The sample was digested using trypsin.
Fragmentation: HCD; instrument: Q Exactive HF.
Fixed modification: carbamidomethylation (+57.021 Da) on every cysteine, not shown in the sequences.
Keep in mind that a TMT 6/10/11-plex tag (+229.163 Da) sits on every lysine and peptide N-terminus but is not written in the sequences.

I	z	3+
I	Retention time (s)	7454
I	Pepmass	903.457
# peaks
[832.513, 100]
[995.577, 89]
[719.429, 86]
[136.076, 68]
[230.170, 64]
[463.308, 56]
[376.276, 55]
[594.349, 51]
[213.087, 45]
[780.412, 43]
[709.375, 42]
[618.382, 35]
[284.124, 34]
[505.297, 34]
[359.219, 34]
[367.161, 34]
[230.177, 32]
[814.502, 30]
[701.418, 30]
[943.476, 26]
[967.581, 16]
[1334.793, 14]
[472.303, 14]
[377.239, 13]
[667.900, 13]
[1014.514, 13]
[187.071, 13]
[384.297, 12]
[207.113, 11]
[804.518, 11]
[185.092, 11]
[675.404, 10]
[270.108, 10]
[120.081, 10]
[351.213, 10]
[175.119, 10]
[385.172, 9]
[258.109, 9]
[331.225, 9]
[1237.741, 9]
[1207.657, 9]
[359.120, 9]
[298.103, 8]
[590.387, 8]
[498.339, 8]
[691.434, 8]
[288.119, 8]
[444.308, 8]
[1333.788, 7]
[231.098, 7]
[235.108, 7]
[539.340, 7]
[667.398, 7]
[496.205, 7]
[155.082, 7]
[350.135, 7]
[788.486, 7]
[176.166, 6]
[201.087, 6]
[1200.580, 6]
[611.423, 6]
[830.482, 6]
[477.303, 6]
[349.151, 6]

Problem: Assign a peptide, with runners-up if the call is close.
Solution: FQLTLYPDATEGEAYADMSK
Confidence: 0.99
Alternative assignments: none found

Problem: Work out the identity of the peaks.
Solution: Imm-F = 120.081, Imm-Y = 136.076, internal PD-CO = 185.092, internal DA = 187.071, internal EA = 201.087, internal AY-CO = 207.113, internal PD = 213.087, whole tag = 230.170, internal TE = 231.098, internal AY = 235.108, internal GEA = 258.109, internal DAT-H2O = 270.108, internal PDA = 284.124, internal DAT = 288.119, internal YAD = 350.135, y1 = 376.276, b1 = 377.239, internal PDAT = 385.172, y2 = 463.308, a2 = 477.303, b2 = 505.297, a3 = 590.387, y3 = 594.349, b3 = 618.382, a4 = 691.434, b4-H2O = 701.418, y4 = 709.375, b4 = 719.429, y5 = 780.412, a5 = 804.518, b5-H2O = 814.502, b5 = 832.513, y6 = 943.476, a6 = 967.581, b6 = 995.577, y7 = 1014.514, y9 = 1200.580, b8 = 1207.657

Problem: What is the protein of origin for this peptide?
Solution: Intermembrane lipid transfer protein VPS13C (VPS13C, Q709C8), residues 1672 to 1691.